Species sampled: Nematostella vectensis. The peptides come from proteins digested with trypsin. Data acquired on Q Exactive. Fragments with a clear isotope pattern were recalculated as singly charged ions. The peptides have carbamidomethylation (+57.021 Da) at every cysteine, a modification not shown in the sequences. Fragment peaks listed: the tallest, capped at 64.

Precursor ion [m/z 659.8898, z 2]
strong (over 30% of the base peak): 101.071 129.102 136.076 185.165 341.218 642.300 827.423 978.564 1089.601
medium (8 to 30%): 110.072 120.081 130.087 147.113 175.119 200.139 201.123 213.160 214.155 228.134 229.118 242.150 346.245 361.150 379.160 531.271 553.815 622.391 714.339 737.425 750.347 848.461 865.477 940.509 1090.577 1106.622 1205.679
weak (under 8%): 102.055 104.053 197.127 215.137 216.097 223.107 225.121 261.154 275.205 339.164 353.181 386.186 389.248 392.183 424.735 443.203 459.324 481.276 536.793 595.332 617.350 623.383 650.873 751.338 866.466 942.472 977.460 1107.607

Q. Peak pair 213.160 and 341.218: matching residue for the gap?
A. Difference 128.058, in line with glutamine (Q) (residue mass 128.059).

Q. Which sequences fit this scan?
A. LVQLQDYLAKK
Confidence: confident
Could also be: none in contention

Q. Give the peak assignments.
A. y9-NH3+ = 1089.601 | Imm-Q = 101.071 | a2+ = 185.165 | y1-H2O+ = 129.102 | Imm-Y = 136.076 | y8+ = 978.564 | b3+ = 341.218 | b2+ = 213.160 | y1+ = 147.113 | y7+ = 865.477 | y9+ = 1106.622 | int VQ = 228.134 | y10+ = 1205.679 | y9++ = 553.815 | y5+ = 622.391 | y1-NH3+ = 130.087 | int QL = 242.150 | y3+ = 346.245 | int AK = 200.139 | y6+ = 737.425 | y7-NH3+ = 848.461 | int QL-CO = 214.155 | y7-NH3++ = 424.735 | y2+ = 275.205 | int DYL = 392.183 | y8-NH3++ = 481.276 | y4+ = 459.324